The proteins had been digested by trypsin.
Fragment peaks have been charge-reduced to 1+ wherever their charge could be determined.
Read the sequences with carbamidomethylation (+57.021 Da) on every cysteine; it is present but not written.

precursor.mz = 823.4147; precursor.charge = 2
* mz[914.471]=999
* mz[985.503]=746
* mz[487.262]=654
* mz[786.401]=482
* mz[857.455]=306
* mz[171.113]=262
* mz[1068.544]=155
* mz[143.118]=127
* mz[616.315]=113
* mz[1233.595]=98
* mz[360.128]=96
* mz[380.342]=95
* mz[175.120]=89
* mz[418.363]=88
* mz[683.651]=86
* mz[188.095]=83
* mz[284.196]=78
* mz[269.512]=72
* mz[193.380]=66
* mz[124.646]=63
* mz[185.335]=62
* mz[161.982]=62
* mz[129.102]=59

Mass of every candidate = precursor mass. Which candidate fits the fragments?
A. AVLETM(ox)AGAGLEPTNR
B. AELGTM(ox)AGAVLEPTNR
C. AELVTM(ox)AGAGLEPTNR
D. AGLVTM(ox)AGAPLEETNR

The answer is AVLETM(ox)AGAGLEPTNR, option A.

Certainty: 99%
Peak assignments:
* 143.118 = a2+
* 171.113 = b2+
* 175.120 = y1+
* 284.196 = b3+
* 487.262 = y4+
* 616.315 = y5+
* 786.401 = y7+
* 857.455 = y8+
* 914.471 = y9+
* 985.503 = y10+
* 1068.544 = y11-CH4SO+
* 1233.595 = y12+